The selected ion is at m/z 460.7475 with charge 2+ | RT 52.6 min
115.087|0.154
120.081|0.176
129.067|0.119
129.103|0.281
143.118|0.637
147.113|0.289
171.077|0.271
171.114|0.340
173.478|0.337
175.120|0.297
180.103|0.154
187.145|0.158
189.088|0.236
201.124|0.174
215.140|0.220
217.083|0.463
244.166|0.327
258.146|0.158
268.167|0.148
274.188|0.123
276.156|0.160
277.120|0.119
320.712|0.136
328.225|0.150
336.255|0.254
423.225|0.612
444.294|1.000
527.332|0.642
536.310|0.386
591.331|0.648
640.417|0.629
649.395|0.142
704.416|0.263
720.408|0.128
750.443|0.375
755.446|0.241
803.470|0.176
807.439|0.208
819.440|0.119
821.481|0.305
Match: TDLM(ox)GLVR (confidence 0.99)
Elemental formula: C38H69N11O13S; Mass error: +0.8 ppm; Matched intensity: 40%; Backbone bonds with an ion: 6 of 7; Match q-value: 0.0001; Order taken from the database: G5-L6
Annotation:
115.087|0.154 (none)
120.081|0.176 (none)
129.067|0.119 (none)
129.103|0.281 (none)
143.118|0.637 (none)
147.113|0.289 (none)
171.077|0.271 (none)
171.114|0.340 (none)
173.478|0.337 (none)
175.120|0.297 (y1+)
180.103|0.154 (none)
187.145|0.158 (none)
189.088|0.236 (a2+)
201.124|0.174 (none)
215.140|0.220 (none)
217.083|0.463 (b2+)
244.166|0.327 (none)
258.146|0.158 (none)
268.167|0.148 (none)
274.188|0.123 (y2+)
276.156|0.160 (none)
277.120|0.119 (none)
320.712|0.136 (none)
328.225|0.150 (none)
336.255|0.254 (none)
423.225|0.612 (none)
444.294|1.000 (y4+)
527.332|0.642 (y5-CH4SO+)
536.310|0.386 (none)
591.331|0.648 (y5+)
640.417|0.629 (y6-CH4SO+)
649.395|0.142 (none)
704.416|0.263 (y6+)
720.408|0.128 (none)
750.443|0.375 (none)
755.446|0.241 (y7-CH4SO+)
803.470|0.176 (none)
807.439|0.208 (none)
819.440|0.119 (y7+)
821.481|0.305 (none)
Probably mixed in: VATLIFEK [z=2] - y1+ 147.113, b2+ 171.114, y2+ 276.156, y3+ 423.225, y4+ 536.310, y5+ 649.395, y6+ 750.443, y7+ 821.481

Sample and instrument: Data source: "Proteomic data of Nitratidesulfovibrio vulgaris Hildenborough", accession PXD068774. Organism: Nitratidesulfovibrio vulgaris str. Hildenborough. Conditions of this sample: strain: Hildenborough DSM 644; material: whole cell pellet; treatment: no sulfamethoxazole; dose: 0 µM; medium: hydrogen, acetate, sulfate; time: day 31, late stationary phase; extract: tryptic digest of crude extract. The digest was prepared with trypsin. Run on Orbitrap Fusion, fragmented with HCD.